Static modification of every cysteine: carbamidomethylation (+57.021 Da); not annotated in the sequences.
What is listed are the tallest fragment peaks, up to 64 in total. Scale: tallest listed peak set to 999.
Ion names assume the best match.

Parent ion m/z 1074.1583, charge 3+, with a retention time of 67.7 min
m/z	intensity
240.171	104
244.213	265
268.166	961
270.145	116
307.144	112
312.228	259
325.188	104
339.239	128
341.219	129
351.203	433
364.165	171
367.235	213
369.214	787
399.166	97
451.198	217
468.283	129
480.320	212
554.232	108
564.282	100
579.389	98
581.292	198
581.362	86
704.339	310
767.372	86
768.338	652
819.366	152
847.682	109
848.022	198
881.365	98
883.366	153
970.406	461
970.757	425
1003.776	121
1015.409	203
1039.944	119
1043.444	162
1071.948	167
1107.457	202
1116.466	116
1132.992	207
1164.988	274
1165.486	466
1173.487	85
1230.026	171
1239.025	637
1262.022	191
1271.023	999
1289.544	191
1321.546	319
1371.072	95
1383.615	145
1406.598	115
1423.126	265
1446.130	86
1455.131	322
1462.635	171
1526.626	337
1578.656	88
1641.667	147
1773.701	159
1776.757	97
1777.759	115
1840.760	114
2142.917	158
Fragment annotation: [(307.144, "y2"), (364.165, "y3"), (451.198, "y4"), (564.282, "y5"), (768.338, "y7"), (883.366, "y8"), (970.406, "y9"), (1107.457, "y10"), (554.232, "y10(2+)"), (1526.626, "y14"), (1641.667, "y15"), (1840.760, "y17"), (1043.444, "y20(2+)"), (1071.948, "y21(2+)"), (1164.988, "y22(2+)"), (1271.023, "y24(2+)"), (1321.546, "y25(2+)"), (1371.072, "y26(2+)"), (1406.598, "y27(2+)"), (1455.131, "y28(2+)"), (312.228, "b3"), (480.320, "b5"), (579.389, "b6"), (704.339, "y7-CH4SO"), (819.366, "y8-CH4SO"), (1462.635, "y14-CH4SO"), (1776.757, "y17-CH4SO"), (1039.944, "y21-CH4SO(2+)"), (1132.992, "y22-CH4SO(2+)"), (1239.025, "y24-CH4SO(2+)"), (1262.022, "y24-H2O(2+)"), (1289.544, "y25-CH4SO(2+)"), (1423.126, "y28-CH4SO(2+)"), (1446.130, "y28-H2O(2+)"), (268.166, "internal-VPA"), (367.235, "internal-VPAV"), (369.214, "internal-PAVT"), (399.166, "internal-PDW"), (581.292, "internal-PAVTPD"), (1165.486, "y22(2+) isotope"), (1777.759, "y17-CH4SO isotope")]
Matches:
#1 VIVPAVTPDWGSSAAQDGFSQHSN[Deamidated]GM[Oxidation]LSGCK [high, 99%]
PTMs: deamidation on N24 and oxidation on M26
Error: -2.2 ppm
Matched intensity: 75%
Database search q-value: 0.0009
Protein: NADP-dependent alcohol dehydrogenase, putative (EHI_107210, C4M162)
Protein's organism: Entamoeba histolytica

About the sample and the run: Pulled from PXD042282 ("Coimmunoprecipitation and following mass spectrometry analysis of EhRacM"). This one is from Entamoeba histolytica HM-1:IMSS. The sample: strain: HM-1:IMSS; material: trophozoites; genotype: HA-EhRacM overexpression; treatment: DSP crosslinking; medium: BIS medium; extract: anti-HA co-immunoprecipitation eluate. Digestion enzyme: trypsin. Source instrument: Orbitrap Fusion Lumos.